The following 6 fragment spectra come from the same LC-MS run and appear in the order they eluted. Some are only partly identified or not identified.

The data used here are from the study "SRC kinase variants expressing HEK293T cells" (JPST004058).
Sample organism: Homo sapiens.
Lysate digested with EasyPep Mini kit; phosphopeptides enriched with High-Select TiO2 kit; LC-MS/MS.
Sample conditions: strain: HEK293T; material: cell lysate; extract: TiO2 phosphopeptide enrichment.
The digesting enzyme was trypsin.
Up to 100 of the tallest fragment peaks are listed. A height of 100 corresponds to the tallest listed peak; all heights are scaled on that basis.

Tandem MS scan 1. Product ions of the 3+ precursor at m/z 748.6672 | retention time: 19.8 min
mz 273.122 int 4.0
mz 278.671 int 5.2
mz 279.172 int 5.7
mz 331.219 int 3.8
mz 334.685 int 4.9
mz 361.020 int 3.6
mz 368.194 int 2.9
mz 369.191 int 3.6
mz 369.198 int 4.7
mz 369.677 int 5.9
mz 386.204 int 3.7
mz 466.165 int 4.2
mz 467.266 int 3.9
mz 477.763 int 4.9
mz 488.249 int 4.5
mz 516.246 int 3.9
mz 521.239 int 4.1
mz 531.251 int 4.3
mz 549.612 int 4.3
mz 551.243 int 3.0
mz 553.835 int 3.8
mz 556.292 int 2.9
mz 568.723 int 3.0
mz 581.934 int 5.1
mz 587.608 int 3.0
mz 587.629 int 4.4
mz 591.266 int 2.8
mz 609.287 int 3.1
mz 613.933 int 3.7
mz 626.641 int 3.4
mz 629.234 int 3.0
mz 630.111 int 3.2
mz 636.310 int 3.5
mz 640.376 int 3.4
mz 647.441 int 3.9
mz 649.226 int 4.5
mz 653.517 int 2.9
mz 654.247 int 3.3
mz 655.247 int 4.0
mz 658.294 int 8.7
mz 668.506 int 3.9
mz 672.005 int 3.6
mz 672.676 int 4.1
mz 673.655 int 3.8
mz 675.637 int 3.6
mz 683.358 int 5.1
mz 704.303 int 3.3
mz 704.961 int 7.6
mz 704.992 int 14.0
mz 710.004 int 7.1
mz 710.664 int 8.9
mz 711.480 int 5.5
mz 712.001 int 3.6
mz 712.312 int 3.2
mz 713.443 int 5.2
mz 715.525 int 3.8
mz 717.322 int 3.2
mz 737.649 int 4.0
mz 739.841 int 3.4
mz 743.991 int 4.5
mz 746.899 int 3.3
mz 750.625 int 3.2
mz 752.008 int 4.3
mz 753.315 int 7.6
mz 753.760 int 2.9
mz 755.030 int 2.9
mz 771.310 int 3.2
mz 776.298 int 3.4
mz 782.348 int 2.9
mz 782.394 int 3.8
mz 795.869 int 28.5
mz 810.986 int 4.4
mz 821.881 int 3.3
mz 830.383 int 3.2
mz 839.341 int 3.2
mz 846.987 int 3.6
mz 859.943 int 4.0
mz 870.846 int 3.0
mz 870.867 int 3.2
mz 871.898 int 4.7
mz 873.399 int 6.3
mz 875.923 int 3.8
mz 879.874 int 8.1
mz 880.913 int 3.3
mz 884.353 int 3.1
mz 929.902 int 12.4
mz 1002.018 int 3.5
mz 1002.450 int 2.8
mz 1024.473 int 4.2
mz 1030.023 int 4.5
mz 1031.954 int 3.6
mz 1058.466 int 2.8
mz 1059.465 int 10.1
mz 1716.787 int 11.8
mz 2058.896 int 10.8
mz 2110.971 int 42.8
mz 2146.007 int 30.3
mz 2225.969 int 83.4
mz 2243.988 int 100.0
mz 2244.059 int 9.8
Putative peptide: QGSITS[Phospho]PQANEQSVT[Phospho]PQRR - 60%; or QGSITS[Phospho]PQANEQS[Phospho]VTPQRR - 25%
Positional isomers that this scan does not fully resolve.
Identified fragments, assuming the first:
m/z 273.122: b3
m/z 278.671: y4(2+)
m/z 331.219: y2
m/z 368.194: b4-H2O
m/z 386.204: b4
m/z 654.247: b6
m/z 746.899: y13-H3PO4(2+)
m/z 795.869: y13(2+)
m/z 830.383: y14-H3PO4(2+)
m/z 870.867: y14-NH3(2+)
m/z 880.913: y15-H3PO4(2+)
m/z 929.902: y15(2+)
m/z 1058.466: y18(2+)
m/z 2058.896: y17
m/z 2243.988: prec

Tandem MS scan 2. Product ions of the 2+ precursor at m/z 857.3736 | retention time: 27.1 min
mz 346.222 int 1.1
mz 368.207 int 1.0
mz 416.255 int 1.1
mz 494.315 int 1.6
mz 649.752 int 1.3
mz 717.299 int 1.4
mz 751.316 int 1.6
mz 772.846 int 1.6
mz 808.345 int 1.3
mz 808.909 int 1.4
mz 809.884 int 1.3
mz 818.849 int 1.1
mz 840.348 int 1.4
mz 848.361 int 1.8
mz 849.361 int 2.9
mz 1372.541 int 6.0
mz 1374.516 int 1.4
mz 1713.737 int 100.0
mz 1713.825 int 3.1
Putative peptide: VNKPMELY[Phospho]Y[Phospho]APTK - 55%
Identified fragments:
m/z 416.255: y4
m/z 649.752: b9(2+)
m/z 848.361: prec-H2O(2+)
m/z 1372.541: y10
m/z 1713.737: prec

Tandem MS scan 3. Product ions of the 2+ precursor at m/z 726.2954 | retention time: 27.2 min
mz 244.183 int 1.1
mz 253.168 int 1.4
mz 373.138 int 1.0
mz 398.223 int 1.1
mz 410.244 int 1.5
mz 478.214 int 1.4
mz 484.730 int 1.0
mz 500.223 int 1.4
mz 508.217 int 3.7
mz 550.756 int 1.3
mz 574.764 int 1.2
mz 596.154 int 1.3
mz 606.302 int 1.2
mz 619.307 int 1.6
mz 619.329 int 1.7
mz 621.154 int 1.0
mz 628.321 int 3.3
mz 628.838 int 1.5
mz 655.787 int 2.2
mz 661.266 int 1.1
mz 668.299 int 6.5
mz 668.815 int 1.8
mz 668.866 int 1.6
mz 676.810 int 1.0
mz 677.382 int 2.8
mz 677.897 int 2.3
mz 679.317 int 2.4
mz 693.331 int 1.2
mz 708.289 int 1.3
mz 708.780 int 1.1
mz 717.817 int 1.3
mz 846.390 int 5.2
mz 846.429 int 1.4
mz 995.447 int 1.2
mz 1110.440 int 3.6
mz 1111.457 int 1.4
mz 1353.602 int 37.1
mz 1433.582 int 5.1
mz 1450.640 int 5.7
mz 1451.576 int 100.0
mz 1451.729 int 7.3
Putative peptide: RGPSFMTS[Phospho]PS[Phospho]PK - 60%; or RGPSFMT[Phospho]SPS[Phospho]PK - 20%; or RGPS[Phospho]FMTSPS[Phospho]PK - 10%
Positional isomers that this scan does not fully resolve.
Identified fragments, assuming the first:
m/z 398.223: b4
m/z 410.244: y4-H3PO4
m/z 508.217: y4
m/z 846.390: b8-H3PO4
m/z 1110.440: b10-H3PO4
m/z 1451.576: prec

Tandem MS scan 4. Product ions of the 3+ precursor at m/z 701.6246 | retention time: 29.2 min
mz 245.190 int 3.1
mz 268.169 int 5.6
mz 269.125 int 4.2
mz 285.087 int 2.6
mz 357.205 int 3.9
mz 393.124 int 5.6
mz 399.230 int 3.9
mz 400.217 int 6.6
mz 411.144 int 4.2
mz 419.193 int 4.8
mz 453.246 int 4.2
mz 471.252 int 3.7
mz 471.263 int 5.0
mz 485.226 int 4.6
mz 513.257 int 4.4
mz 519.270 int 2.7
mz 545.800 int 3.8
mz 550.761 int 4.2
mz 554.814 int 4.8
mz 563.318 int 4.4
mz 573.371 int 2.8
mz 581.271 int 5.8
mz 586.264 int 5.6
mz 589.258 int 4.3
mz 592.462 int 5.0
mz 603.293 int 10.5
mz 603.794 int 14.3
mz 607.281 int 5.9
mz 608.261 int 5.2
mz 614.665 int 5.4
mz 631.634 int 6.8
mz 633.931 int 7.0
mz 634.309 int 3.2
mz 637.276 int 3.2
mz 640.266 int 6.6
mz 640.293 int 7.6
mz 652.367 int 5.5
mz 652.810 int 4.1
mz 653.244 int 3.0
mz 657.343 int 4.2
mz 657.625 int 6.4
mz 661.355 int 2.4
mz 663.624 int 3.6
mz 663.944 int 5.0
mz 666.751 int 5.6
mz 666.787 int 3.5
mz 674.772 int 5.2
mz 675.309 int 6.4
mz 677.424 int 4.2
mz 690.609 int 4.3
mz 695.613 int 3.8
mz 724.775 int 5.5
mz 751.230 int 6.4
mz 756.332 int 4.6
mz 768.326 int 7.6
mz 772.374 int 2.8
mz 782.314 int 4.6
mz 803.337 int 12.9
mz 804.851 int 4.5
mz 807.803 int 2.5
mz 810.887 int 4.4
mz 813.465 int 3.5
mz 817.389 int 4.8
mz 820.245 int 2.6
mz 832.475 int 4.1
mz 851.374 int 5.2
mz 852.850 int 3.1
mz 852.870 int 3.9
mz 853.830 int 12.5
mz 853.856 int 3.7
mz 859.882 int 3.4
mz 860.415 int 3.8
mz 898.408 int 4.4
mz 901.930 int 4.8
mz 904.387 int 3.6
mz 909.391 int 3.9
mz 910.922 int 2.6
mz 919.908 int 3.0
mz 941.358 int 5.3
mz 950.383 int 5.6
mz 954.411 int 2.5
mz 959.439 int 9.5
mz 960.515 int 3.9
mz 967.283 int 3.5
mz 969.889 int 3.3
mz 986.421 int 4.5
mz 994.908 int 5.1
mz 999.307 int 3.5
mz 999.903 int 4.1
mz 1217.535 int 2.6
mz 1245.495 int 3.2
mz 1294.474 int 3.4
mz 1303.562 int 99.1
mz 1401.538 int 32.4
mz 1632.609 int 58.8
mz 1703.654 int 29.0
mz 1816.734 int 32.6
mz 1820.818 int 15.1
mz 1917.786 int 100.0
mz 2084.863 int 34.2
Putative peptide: NATLAWDSSHSS[Phospho]IQNS[Phospho]PK - 40%; or NATLAWDSSHS[Phospho]SIQNS[Phospho]PK - 15%; or NATLAWDS[Phospho]SHSSIQNS[Phospho]PK - 10%; or NATLAWDSS[Phospho]HSSIQNS[Phospho]PK - 10%
Positional isomers that this scan does not fully resolve.
Identified fragments, assuming the first:
m/z 269.125: b3-H2O
m/z 400.217: b4
m/z 453.246: b5-H2O
m/z 471.252: b5
m/z 657.343: b6
m/z 674.772: y12-H3PO4(2+)
m/z 695.613: prec-H2O(3+)
m/z 772.374: b7
m/z 803.337: y14-H3PO4(2+)
m/z 807.803: y13-H2O(2+)
m/z 859.882: y15-H3PO4(2+)
m/z 950.383: y16-H2O(2+)
m/z 969.889: b17-H2O(2+)
m/z 994.908: y17(2+)
m/z 1632.609: y13
m/z 1703.654: y14
m/z 1816.734: y15
m/z 1917.786: y16

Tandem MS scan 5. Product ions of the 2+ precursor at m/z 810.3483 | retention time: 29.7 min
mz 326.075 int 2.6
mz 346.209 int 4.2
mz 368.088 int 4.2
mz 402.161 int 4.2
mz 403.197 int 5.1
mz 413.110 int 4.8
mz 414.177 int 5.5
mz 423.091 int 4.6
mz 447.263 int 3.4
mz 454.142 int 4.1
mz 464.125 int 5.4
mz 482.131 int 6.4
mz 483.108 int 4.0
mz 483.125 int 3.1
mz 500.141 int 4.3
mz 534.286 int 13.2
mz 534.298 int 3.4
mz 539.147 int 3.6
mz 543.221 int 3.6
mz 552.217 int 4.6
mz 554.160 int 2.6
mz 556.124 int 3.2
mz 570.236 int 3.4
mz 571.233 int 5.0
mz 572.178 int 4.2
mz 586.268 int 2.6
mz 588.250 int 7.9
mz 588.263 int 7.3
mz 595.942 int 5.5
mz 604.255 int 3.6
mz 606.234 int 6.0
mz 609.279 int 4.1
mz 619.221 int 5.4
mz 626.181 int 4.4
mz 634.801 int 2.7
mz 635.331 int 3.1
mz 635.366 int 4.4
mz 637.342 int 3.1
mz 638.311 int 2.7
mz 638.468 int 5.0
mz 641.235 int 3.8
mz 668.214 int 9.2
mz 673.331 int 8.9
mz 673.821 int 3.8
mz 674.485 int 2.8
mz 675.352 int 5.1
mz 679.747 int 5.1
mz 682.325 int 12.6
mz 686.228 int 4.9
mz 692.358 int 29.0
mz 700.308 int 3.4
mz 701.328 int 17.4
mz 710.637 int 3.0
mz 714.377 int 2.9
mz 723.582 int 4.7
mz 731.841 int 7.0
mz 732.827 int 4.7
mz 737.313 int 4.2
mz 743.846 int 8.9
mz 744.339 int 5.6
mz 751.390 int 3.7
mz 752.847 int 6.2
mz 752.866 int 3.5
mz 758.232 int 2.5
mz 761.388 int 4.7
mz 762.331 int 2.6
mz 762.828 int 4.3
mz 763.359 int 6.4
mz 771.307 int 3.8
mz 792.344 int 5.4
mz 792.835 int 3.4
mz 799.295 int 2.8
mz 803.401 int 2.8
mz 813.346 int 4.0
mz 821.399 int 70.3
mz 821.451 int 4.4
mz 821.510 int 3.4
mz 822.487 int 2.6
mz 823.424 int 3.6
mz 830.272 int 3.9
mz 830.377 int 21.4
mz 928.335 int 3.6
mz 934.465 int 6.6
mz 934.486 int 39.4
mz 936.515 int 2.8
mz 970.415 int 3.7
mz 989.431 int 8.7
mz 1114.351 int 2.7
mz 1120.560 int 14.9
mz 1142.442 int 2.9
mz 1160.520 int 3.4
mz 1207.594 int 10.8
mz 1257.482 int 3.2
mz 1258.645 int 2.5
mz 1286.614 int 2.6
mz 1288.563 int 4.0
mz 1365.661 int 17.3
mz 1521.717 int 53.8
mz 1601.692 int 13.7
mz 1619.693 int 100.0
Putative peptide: SAS[Phospho]SSWLEGTSTQAK - 75%; or S[Phospho]ASSSWLEGTSTQAK - 15%; or SASS[Phospho]SWLEGTSTQAK - 5%
Positional isomers that this scan does not fully resolve.
Identified fragments, assuming the first:
m/z 326.075: b3
m/z 346.209: y3
m/z 402.161: b5-H3PO4
m/z 413.110: b4
m/z 447.263: y4
m/z 482.131: b5-H2O
m/z 500.141: b5
m/z 534.286: y5
m/z 588.250: b6-H3PO4
m/z 635.331: y6
m/z 668.214: b6-H2O
m/z 682.325: y13-H3PO4(2+)
m/z 686.228: b6
m/z 692.358: y7
m/z 701.328: b7-H3PO4
m/z 771.307: a7
m/z 799.295: b7
m/z 803.401: y8-H2O
m/z 821.399: y8
m/z 830.377: b8-H3PO4
m/z 928.335: b8
m/z 934.486: y9
m/z 1120.560: y10
m/z 1207.594: y11
m/z 1619.693: prec

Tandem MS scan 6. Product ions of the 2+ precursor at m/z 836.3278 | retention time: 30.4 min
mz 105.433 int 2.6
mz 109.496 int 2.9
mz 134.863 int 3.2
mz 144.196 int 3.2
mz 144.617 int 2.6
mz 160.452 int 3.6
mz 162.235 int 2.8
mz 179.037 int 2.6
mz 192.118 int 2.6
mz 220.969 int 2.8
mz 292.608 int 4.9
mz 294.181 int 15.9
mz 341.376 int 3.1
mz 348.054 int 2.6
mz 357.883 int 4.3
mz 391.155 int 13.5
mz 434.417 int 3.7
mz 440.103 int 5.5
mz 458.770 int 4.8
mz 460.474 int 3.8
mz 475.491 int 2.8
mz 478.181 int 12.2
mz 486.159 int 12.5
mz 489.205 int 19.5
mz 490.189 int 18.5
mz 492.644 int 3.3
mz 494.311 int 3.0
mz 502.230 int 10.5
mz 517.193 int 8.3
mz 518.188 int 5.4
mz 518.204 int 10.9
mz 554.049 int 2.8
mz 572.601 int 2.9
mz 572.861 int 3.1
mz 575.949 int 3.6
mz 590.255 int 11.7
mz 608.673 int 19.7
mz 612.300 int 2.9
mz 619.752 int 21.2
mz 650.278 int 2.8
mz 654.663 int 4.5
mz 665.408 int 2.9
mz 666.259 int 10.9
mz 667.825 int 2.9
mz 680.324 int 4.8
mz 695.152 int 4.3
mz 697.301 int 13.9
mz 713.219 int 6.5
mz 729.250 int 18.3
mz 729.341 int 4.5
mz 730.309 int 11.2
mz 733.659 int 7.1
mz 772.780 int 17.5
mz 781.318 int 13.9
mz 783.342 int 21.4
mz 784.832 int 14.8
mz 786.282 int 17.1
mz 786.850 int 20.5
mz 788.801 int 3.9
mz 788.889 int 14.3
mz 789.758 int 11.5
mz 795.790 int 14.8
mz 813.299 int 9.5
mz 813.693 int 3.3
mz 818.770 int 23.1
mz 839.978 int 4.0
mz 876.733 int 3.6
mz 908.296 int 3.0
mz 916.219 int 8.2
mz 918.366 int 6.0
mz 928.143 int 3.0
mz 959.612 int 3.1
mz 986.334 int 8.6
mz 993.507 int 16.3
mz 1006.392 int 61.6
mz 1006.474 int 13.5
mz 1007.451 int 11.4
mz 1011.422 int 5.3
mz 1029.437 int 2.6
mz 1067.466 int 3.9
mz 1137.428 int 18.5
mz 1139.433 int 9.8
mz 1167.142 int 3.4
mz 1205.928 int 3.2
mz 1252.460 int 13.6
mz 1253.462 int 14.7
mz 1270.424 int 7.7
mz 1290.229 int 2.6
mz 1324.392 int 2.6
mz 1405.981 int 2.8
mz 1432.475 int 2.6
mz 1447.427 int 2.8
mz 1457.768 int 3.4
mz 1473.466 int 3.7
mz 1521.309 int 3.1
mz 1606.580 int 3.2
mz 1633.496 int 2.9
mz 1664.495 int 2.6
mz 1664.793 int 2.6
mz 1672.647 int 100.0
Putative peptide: AGYQDMPEY[Phospho]ENFK - 90%
Identified fragments:
m/z 294.181: y2
m/z 518.188: b5-NH3
m/z 666.259: b6
m/z 1006.392: y7
m/z 1137.428: y8
m/z 1252.460: y9
m/z 1253.462: y9 M+1